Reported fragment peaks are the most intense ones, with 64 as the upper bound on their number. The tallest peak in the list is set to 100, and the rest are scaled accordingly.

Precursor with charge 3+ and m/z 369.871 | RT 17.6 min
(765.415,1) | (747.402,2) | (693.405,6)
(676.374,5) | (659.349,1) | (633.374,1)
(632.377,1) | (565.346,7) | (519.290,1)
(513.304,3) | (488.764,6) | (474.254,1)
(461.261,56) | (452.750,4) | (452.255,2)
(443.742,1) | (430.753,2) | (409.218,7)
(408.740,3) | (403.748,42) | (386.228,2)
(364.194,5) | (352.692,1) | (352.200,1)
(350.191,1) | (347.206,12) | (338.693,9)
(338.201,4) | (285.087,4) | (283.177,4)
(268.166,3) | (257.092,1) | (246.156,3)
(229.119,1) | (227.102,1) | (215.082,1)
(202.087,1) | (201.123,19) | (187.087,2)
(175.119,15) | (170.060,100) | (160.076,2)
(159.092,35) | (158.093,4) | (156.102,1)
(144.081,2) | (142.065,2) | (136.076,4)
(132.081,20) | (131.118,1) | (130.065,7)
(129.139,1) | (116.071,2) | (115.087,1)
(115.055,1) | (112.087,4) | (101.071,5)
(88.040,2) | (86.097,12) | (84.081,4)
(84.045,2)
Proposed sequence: WDIQK[Dimethyl]YAR, probability 0.90
Mods: dimethylation on K5 | Monoisotopic mass: 1106.5873 Da | Matched intensity: 59% | Backbone bonds with an ion: 7 of 7 | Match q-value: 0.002 | Neutral mass: 1106.591 Da | Order not shown by the fragments: none
Peak assignments:
imm. Q-NH3 84.05
imm. L/I 86.10
imm. D 88.04
imm. Q 101.07
imm. R-NH3 112.09
imm. Y 136.08
y1-NH3 158.09
imm. W 159.09
y1 175.12
internal DI-CO 201.12
internal DI 229.12
y2 246.16
y4^2 283.18
y5-NH3^2 338.69
y5^2 347.21
b5^2 350.19
parent-NH3^3 364.19
y6^2 403.75
y3 409.22
y7-H2O^2 452.26
y7-NH3^2 452.75
y7^2 461.26
internal DIQK[Dimethyl] 513.30
internal QK[Dimethyl]YA 519.29
y4 565.35
y5-NH3 676.37
y5 693.41

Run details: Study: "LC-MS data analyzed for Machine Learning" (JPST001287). Taxon: Mus musculus. The peptides result from digestion with trypsin. Note that the instrument was Q Exactive.